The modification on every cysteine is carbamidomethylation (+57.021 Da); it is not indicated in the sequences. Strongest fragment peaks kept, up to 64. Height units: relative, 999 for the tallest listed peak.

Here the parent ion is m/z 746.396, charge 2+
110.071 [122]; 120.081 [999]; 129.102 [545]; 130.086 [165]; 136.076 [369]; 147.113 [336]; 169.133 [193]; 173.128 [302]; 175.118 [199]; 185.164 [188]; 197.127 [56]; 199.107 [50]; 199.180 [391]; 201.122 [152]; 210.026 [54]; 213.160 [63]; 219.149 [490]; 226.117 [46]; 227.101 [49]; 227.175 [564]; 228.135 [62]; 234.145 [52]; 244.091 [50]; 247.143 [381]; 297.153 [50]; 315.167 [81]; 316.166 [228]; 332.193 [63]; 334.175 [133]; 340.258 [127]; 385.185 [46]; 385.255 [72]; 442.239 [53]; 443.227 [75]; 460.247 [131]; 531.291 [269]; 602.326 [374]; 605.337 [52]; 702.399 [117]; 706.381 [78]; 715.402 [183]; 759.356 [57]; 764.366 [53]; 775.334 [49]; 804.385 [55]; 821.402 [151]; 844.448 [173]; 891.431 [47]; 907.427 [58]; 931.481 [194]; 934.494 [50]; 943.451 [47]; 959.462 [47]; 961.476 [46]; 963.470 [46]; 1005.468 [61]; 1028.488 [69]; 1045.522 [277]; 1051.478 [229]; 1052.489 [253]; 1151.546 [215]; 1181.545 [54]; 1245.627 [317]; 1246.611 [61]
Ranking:
1) FVSLNSEIAAQNAK - almost certain, 99%
Calculated mass: 1490.7729 Da
Intensity explained: 55%
Backbone bonds with an ion: 11 of 13
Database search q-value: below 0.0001
From protein: PID domain-containing protein (MEDL_24503, A0A8S3RUI3)
Measured neutral mass: 1490.777 Da
Identified fragments:
  120.081 Imm-F
  129.102 y1-H2O
  219.149 a2
  247.143 b2
  602.326 y6
  147.113 y1
  1245.627 y12
  1045.522 y10
  531.291 y5
  316.166 b3-H2O
  931.481 y9
  715.402 y7
  844.448 y8
  130.086 y1-NH3
  201.122 y2-NH3
  334.175 b3
  460.247 y4
  315.167 y3-NH3
  443.227 y4-NH3
  1028.488 y10-NH3
  332.193 y3
  228.135 int. LN
  759.356 b7-H2O
  442.239 y4-H2O

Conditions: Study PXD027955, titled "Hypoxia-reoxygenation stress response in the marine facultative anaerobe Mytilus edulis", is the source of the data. Origin (species): Mytilus edulis. Conditions of this sample: material: digestive gland mitochondria; extract: phosphoprotein enrichment; treatment: normoxic control. Proteins were digested with trypsin. Recorded on Q Exactive.